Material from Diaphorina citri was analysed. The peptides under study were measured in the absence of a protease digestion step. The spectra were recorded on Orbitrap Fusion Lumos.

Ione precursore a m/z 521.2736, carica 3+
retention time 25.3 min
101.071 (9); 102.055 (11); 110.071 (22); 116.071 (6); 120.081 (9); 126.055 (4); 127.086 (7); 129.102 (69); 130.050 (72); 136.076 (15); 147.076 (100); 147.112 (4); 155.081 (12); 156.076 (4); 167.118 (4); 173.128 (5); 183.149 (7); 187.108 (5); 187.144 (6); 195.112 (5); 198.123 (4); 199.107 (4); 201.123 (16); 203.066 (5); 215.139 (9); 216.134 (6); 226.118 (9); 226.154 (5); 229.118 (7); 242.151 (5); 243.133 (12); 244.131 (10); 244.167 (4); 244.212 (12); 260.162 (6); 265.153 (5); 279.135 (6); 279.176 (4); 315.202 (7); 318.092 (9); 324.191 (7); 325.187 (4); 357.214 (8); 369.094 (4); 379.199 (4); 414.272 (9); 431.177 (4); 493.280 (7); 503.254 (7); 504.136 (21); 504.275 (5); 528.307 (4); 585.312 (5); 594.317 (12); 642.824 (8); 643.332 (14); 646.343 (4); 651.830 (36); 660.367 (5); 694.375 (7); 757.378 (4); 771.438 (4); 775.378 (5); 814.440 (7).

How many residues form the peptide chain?
Peptide length = 14 residues.

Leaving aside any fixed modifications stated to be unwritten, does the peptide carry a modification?
The answer is no.

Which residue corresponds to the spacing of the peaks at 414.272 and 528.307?
The distance between the peaks is 114.035, which fits the residue mass of asparagine (N), 114.043.

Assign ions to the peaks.
ion	m/z
y1	147.076
y2	260.162
b2	216.134
b3	315.202
b4	414.272
b5	528.307
b6	643.332
b7	771.438
b9++	493.280
b11++	594.317
b12++	651.830
y1-NH3	130.050
y2-H2O	242.151
y2-NH3	243.133
b2-H2O	198.123
b2-NH3	199.107
b11-H2O++	585.312
b12-H2O++	642.824
internal LS-CO	173.128
internal SV	187.108
internal TL-CO	187.144
internal LS	201.123
internal SD	203.066
internal TL	215.139
internal DL	229.118
internal DK	244.131
internal SDD	318.092
internal LSDD	431.177
immonium Q	101.071

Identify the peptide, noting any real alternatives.
KSVVNDKTLSDDLQ
Assignment confidence: high

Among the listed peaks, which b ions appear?
b2, b3, b4, b5, b6, b7, b9, b11 and b12.

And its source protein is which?
Uncharacterized protein LOC108253232 (LOC108253232, A0A3Q0JB07), residues 155 to 168 (not unique: other genes encoding it, 2).

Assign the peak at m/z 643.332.
The ion at m/z 643.332 is b6, corresponding to the first 6 residues (KSVVND), charge 1+.

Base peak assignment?
The signal at m/z 147.076 is annotated y1: the last residue (Q), charge 1+.